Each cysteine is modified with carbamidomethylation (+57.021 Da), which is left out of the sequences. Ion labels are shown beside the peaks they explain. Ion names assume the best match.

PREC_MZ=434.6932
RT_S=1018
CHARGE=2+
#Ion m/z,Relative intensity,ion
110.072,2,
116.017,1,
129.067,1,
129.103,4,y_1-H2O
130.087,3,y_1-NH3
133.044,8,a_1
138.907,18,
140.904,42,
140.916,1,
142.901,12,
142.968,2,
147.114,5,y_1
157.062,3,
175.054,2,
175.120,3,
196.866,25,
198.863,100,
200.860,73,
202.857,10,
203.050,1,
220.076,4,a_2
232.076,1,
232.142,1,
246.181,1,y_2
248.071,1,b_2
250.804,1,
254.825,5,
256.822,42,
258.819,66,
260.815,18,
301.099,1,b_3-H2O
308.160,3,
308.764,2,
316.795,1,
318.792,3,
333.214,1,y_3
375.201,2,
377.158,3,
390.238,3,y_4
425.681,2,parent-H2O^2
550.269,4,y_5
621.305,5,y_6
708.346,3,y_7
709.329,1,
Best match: CSACGSVK
Confidence: good
Elemental formula: C32H57N11O13S2
Precursor error: +16.1 ppm
Matched intensity: 10%
Bonds covered: 7 of 7
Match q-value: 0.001
From protein: Large ribosomal subunit protein bL32m (CAALFM_CR04580WA, Q5A6K5)
Protein positions: 105-112
Protein's organism: Candida albicans
Order taken from the database: none

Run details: The specimen is from Candida albicans. Sample details: material: isolated mitochondria; extract: FASP trypsin digest. The proteins underwent trypsin digestion. Acquisition details: instrument LTQ Orbitrap Elite, fragmentation HCD.